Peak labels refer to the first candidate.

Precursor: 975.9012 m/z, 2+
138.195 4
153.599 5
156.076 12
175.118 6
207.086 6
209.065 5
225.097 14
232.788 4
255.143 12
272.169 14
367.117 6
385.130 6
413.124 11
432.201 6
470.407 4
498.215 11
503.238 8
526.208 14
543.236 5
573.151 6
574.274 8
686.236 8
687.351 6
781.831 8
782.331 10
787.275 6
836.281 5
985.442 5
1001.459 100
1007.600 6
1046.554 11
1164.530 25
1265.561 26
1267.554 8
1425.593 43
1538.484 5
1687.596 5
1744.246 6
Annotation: 175.118 -> y1; 272.169 -> y2; 432.201 -> y3; 503.238 -> y4; 574.274 -> y5; 687.351 -> y6; 1001.459 -> y9; 1164.530 -> y10; 1265.561 -> y11; 1425.593 -> y12; 781.831 -> y13(2+); 526.208 -> b4; 686.236 -> b5; 787.275 -> b6; 255.143 -> y2-NH3; 413.124 -> int(C[Carbamidomethyl]N[Deamidated]H); 573.151 -> int(C[Carbamidomethyl]N[Deamidated]HC[Carbamidomethyl]); 782.331 -> y13(2+) iso1
Peptide: IC[Carbamidomethyl]N[Deamidated]HC[Carbamidomethyl]TYPGC[Carbamidomethyl]LAAC[Carbamidomethyl]PR, 95%
PTMs: carbamidomethylation on C2, deamidation on N3, carbamidomethylation on C5, carbamidomethylation on C10 and carbamidomethylation on C14 | Molecular formula: C79H123N25O25S4 | Matched intensity: 70% | Precursor neutral mass: 1949.788 Da

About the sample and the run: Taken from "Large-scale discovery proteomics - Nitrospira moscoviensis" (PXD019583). Species sampled: Nitrospira moscoviensis. The sample was digested using trypsin. Source instrument: Q Exactive.